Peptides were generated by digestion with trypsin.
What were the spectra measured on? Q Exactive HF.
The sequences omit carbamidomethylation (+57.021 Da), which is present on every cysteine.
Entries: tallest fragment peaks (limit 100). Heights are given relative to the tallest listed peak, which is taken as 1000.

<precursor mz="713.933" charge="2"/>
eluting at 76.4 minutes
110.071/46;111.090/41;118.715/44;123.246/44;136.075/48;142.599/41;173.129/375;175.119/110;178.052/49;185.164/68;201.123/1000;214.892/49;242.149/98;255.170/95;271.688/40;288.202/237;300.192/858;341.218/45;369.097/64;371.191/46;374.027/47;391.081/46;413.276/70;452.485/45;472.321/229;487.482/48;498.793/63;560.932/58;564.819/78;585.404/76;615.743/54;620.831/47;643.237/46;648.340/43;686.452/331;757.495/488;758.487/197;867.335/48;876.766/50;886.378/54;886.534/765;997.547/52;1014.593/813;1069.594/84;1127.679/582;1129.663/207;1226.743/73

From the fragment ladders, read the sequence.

The neutral mass of the precursor (m/z 713.933, 2+) is 1425.851 Da.

Here is the y series, read from the C-terminus and starting from water plus a proton (19.018):
y1 175.119: +156.101 = R
y2 288.202: +113.083 = L/I
y4 472.321: +184.119 = a gap consistent with A + L/I
y5 585.404: +113.083 = L/I
y6 686.452: +101.048 = T
y7 757.495: +71.043 = A
y8 886.534: +129.039 = E
y9 1014.593: +128.059 = Q
y10 1127.679: +113.086 = L/I
y11 1226.743: +99.064 = V
Mass difference, last y ion to MH+: 200.12 = a gap consistent with L/I + S, or T + V

Reading the b ions from the N-terminus, with a proton (1.007) as the start:
b2 201.123: +200.116 = a gap consistent with L/I + S, or T + V
b3 300.192: +99.069 = V
b4 413.276: +113.084 = L/I

Result: (200.116 Da)VLQEATL(184.119 Da)LR, incomplete where a mass is shown. L = Leu or Ile.

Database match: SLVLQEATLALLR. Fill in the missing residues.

SL weighs 200.116, for the gap of 200.116.
AL weighs 184.121, for the gap of 184.119.
Calculated mass 1425.856 Da; observed 1425.851 Da.

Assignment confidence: 99%
Matched peaks: 201.123: b(2), 300.192: b(3), 1014.593: y(9), 886.534: y(8), 1127.679: y(10), 757.495: y(7), 173.129: a(2), 686.452: y(6), 288.202: y(2), 472.321: y(4), 175.119: y(1), 242.149: internal LQ, 585.404: y(5), 1226.743: y(11), 413.276: b(4), 498.793: y(9)-H2O++, 371.191: internal LQE, 341.218: internal VLQ